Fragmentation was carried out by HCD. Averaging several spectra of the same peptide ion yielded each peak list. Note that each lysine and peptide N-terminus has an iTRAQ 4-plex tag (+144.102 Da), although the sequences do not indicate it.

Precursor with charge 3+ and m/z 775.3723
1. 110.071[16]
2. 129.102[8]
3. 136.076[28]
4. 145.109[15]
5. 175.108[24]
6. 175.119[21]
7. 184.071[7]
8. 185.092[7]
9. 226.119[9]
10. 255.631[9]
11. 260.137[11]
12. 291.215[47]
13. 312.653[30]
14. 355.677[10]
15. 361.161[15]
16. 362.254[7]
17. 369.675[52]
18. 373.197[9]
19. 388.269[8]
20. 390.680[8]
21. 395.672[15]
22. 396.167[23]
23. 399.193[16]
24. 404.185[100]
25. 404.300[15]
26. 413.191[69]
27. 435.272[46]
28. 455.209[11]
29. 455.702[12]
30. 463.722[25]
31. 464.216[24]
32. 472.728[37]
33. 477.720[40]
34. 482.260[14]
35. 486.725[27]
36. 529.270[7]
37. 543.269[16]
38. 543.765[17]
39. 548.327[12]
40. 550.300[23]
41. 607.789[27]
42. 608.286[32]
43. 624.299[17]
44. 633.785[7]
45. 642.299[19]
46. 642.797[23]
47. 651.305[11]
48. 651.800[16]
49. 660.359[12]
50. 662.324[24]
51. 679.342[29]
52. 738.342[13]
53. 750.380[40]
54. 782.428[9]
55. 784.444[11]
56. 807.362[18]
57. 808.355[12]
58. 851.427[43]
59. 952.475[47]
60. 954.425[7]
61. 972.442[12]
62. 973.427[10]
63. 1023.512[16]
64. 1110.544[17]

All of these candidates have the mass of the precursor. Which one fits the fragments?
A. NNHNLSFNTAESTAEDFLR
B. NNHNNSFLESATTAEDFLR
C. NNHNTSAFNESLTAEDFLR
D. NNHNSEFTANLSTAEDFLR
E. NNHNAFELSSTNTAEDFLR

Answer: B

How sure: confident
Assignments:
175.119,y1
435.272,y3
550.300,y4
679.342,y5
750.380,y6
851.427,y7
952.475,y8
1023.512,y9
1110.544,y10
373.197,b2
255.631,b3^2+
624.299,b4
312.653,b4^2+
738.342,b5
369.675,b5^2+
413.191,b6^2+
972.442,b7
486.725,b7^2+
543.269,b8^2+
607.789,b9^2+
651.305,b10^2+
361.161,b5-NH3^2+
807.362,b6-H2O
404.185,b6-H2O^2+
954.425,b7-H2O
477.720,b7-H2O^2+
642.299,b10-H2O^2+
642.797,b10-NH3^2+
482.260,a3
110.071,immonium H
145.109,whole tag
543.765,b8^2+ iso1
608.286,b9^2+ iso1
651.800,b10^2+ iso1
808.355,b6-H2O iso1